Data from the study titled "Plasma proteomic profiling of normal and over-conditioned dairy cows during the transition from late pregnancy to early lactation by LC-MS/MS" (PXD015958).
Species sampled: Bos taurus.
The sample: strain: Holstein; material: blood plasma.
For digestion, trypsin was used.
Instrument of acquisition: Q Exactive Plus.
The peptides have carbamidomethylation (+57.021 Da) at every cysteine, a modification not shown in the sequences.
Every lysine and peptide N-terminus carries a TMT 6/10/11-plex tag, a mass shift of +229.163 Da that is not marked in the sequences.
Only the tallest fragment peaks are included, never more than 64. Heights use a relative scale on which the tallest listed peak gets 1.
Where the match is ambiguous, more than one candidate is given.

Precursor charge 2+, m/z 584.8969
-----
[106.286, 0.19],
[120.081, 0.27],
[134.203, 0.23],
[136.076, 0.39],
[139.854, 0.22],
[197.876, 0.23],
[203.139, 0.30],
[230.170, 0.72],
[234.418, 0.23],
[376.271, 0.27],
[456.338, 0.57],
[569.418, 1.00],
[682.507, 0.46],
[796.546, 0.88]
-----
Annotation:
y2 +AL 203.14
b2 +LI 456.34
b3 +L 569.42
b4 +L 682.51
b5 +N 796.55
intact tag 230.17
Leading candidate: LILLNAVAL (confidence 99%)
Monoisotopic mass: 1167.7794 Da
Mass error: -0.1 ppm
Intensity explained: 66%
Bonds covered: 5 of 8
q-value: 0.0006
Neutral mass: 1167.779 Da
Cleavage: one end was not made by the enzyme
Order not fixed by the main ion series: L1-I2, A6-V7, A8-L9